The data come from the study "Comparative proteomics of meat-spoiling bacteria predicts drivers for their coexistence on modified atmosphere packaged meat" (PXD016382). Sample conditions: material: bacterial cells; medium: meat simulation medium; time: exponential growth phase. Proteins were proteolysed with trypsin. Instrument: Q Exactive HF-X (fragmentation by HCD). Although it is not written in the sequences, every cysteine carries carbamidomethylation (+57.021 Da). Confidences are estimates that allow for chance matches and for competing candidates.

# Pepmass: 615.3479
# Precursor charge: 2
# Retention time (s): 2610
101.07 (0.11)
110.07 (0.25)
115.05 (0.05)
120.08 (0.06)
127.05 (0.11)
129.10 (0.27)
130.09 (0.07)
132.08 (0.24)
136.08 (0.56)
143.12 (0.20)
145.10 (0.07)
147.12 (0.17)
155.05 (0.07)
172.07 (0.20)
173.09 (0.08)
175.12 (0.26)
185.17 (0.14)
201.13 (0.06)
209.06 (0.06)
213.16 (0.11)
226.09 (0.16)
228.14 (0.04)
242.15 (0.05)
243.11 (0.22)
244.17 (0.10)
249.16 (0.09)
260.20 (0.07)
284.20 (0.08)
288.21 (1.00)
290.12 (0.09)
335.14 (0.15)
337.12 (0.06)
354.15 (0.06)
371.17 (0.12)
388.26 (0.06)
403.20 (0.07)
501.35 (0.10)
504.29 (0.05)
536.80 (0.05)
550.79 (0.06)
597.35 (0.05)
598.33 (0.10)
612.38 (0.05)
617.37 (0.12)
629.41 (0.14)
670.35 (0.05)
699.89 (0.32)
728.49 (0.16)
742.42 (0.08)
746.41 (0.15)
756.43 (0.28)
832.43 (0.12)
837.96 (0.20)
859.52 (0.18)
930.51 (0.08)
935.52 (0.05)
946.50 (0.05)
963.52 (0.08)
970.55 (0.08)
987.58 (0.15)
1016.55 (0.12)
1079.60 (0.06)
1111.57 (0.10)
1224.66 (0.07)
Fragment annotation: Imm-Q = 101.07 | y1-18 = 129.10 | y1-17 = 130.09 | y1 = 147.12 | b2-17 = 226.09 | b2 = 243.11 | y2 = 260.20 | b3-17 = 354.15 | b3 = 371.17 | y3 = 388.26 | y4 = 501.35 | y5-17 = 612.38 | y5 = 629.41 | y7 = 859.52 | y8-17 = 970.55 | y8 = 987.58
Ranking:
* NQQMVQLQIK (prob. 0.99)
Modified residues: none; Chemical formula: C52H92N16O16S; Bonds covered: 7 of 9; Organism: Brochothrix thermosphacta; Order not shown by the fragments: N1-Q2, M4-V5
Likely co-fragmented peptide: GNYIYRPVHELTDIR/3 at m/z 616.00, with b2 = 172.07 | y1 = 175.12 | y2 = 288.21 | b3 = 335.14 | y4 = 504.29 | y5 = 617.37 | y6 = 746.41 | b8 = 963.52 | y9 = 1079.60